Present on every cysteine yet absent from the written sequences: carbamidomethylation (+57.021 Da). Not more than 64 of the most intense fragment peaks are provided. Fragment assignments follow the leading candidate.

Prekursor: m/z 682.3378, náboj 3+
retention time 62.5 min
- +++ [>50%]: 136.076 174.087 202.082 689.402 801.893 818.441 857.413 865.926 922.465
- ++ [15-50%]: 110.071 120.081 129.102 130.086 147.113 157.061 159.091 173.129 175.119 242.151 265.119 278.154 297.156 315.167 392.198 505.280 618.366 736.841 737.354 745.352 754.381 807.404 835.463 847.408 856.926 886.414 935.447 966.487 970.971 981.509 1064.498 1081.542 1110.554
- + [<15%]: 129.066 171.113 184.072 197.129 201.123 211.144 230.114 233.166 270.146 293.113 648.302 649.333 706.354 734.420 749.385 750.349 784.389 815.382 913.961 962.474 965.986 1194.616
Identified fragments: no assignments
Best match: unidentified

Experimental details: Sample species: Scophthalmus maximus. The sample: material: liver lipid droplets; time: 48 hours post-injection; treatment: PBS injection (control). Digestion was done with trypsin. Which instrument and fragmentation? Q Exactive HF and HCD.